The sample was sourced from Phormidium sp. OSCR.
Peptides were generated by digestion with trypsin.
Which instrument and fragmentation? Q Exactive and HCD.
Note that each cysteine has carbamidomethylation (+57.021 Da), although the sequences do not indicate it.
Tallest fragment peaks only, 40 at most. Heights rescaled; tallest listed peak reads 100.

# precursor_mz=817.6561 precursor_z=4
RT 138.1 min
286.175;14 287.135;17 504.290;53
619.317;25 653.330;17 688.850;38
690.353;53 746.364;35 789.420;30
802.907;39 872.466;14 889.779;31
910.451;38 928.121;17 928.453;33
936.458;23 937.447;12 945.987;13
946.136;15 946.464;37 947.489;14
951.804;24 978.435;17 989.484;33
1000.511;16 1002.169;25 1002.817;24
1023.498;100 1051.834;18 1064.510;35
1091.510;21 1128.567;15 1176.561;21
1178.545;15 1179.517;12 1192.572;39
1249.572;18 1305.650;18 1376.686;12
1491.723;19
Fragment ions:
y4 504.29
y5 +D 619.32
y6 +A 690.35
y7 +V 789.42
y8 +M(+15.99) 936.46
y9 +Q 1064.51
y10 +Q 1192.57
y11 +L 1305.65
y11++ 653.33
y13 +DA 1491.72
y13++ 746.36
y14++ +L 802.91
y16++ +SQ 910.45
y18++ +SA 989.48
y24+++ 889.78
y25+++ +D 928.12
y26+++ +A 951.80
y28+++ +SQ 1023.50
b3 +VVS 286.18
b11 1176.56
b13 +LS 1376.69
b13++ 688.85
y9-CH4SO 1000.51
b18-NH3++ 937.45
int(SQA) 287.14
y25+++ M+1 928.45
Peptide call: VVSQADARGEYLSASQLDALQQM(+15.99)VADSNKR isolated at M+1 (high, 90%)
Modifications: oxidation on M23 | Intensity explained: 75% | Neutral mass: 3266.595 Da (M+1 peak)